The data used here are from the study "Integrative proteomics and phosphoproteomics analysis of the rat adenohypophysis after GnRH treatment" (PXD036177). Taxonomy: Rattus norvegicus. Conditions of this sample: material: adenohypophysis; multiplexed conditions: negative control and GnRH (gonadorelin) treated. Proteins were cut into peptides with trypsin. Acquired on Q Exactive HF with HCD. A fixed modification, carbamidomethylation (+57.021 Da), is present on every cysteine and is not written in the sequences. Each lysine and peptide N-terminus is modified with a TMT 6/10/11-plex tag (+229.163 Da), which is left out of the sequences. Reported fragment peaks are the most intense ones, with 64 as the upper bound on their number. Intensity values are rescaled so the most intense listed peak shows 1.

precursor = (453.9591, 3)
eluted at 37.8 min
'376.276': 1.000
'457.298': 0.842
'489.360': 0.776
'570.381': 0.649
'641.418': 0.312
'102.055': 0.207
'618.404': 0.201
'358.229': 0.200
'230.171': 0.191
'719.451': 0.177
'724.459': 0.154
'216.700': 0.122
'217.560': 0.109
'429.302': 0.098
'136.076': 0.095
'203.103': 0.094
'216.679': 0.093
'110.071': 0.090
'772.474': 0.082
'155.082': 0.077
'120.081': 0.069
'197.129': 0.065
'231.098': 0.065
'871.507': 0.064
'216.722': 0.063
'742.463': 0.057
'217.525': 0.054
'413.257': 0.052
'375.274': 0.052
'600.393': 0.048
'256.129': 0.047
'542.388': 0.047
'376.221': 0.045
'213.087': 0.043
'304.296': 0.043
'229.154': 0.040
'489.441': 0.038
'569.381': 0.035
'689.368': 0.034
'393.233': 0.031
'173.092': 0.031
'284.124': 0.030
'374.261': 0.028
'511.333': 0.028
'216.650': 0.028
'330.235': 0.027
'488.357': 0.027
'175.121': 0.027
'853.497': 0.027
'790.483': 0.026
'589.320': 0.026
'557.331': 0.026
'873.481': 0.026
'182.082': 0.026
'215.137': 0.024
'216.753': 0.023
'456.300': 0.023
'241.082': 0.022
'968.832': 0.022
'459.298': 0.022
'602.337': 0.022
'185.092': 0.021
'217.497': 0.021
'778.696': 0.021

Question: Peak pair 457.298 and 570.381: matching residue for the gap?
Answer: Subtraction gives 113.083, which matches the residue mass of leucine or isoleucine (L/I) (113.084).

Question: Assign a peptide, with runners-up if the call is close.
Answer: GAVIATELK
Confidence: firm

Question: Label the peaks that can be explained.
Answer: y1 (376.276) | b3 (457.298) | y2 (489.360) | b4 (570.381) | b5 (641.418) | Imm-E (102.055) | y3 (618.404) | b2 (358.229) | intact tag (230.171) | y4 (719.451) | b6-18 (724.459) | a3 (429.302) | int(TE-28) (203.103) | y5-18 (772.474) | int(AT-18) (155.082) | int(TE) (231.098) | b7 (871.507) | b6 (742.463) | y3-18 (600.393) | a4 (542.388) | int(TE-18) (213.087) | int(AT) (173.092) | a2 (330.235) | b7-18 (853.497) | y5 (790.483)